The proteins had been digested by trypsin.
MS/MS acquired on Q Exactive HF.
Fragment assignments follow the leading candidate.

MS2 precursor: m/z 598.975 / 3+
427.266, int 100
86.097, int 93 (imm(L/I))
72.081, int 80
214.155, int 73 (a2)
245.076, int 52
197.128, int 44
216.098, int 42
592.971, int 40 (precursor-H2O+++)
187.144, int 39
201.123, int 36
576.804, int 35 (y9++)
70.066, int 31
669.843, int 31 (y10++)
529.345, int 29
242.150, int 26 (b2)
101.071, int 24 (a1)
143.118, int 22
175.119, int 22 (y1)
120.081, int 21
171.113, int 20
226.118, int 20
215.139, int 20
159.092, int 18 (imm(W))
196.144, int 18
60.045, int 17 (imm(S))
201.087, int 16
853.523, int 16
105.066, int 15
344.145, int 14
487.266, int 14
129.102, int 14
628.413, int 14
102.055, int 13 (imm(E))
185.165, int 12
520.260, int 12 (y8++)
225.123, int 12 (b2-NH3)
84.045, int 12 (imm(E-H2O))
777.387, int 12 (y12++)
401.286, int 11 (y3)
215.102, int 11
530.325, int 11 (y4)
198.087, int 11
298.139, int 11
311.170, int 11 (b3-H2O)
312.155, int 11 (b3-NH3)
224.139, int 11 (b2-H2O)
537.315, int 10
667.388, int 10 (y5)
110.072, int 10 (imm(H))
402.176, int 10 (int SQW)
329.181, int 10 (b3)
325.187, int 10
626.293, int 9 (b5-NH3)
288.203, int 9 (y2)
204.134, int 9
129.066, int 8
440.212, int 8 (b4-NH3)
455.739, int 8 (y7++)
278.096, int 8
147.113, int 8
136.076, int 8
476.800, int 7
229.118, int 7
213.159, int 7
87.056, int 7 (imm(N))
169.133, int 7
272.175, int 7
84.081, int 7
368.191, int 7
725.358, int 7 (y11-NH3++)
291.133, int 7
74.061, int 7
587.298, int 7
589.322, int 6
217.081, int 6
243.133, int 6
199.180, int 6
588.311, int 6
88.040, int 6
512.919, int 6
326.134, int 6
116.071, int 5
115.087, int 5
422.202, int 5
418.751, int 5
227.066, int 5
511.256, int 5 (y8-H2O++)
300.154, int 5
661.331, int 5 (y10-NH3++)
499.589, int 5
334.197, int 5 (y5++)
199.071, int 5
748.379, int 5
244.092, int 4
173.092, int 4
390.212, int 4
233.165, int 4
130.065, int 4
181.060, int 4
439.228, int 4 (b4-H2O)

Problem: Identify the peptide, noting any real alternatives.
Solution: QISQWLENEHELLR
Probability: 99%

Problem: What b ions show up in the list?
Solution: b2 and b3.